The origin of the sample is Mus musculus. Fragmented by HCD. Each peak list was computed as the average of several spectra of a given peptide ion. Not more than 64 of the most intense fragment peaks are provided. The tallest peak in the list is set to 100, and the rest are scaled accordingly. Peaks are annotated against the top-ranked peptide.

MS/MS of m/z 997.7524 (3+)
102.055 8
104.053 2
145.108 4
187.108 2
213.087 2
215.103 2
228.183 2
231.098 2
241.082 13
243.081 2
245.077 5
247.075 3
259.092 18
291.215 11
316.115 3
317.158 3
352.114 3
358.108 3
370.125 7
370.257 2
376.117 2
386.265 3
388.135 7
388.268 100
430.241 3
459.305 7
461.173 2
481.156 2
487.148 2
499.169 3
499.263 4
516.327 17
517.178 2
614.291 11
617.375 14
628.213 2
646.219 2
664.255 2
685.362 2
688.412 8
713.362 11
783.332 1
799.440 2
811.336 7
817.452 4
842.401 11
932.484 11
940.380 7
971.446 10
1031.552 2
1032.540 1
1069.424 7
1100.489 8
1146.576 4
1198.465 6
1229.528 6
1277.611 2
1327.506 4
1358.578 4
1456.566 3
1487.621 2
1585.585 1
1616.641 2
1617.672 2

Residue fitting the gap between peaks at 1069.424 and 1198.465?
Observed 129.041, residue mass 129.043, matched to glutamate (E).

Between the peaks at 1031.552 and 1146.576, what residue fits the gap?
The gap comes to 115.024. The residue that fits is aspartate (D), residue mass 115.027.

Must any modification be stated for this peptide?
Yes. Mods: an iTRAQ 4-plex tag on the N-terminus, phosphorylation on S4 and an iTRAQ 4-plex tag on K24.

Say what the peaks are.
ion	m/z
Imm-E	102.055
Imm-M	104.053
whole tag	145.108
int DV-CO	187.108
int DV	215.103
int EE-CO	231.098
int EE-H2O	241.082
int DE	245.077
int MD	247.075
int EE	259.092
y1	291.215
int DEA	316.115
b2	317.158
int EMD-H2O	358.108
int EEE-H2O	370.125
y2-H2O	370.257
int EMD	376.117
int EEE	388.135
y2	388.268
b3	430.241
y3	459.305
int MDVD	461.173
b4-H3PO4	499.263
y4	516.327
int EEEE	517.178
b5-H3PO4	614.291
y5	617.375
y6	688.412
b6-H3PO4	713.362
a6	783.332
y7-H2O	799.440
b6	811.336
y7	817.452
b7-H3PO4	842.401
y8	932.484
b7	940.380
b8-H3PO4	971.446
y9	1031.552
y9 13C	1032.540
b8	1069.424
b9-H3PO4	1100.489
y10	1146.576
b9	1198.465
b10-H3PO4	1229.528
y11	1277.611
b10	1327.506
b11-H3PO4	1358.578
b12-H3PO4	1487.621
b12	1585.585

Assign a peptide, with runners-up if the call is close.
[iTRAQ4plex]-GDLS[Phospho]DVEEEEEEEMDVDEATGAPK[iTRAQ4plex]
Posterior probability: 99%

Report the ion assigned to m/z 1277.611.
Identity of m/z 1277.611: y11 - the last 11 residues (MDVDEATGAPK), charge 1+.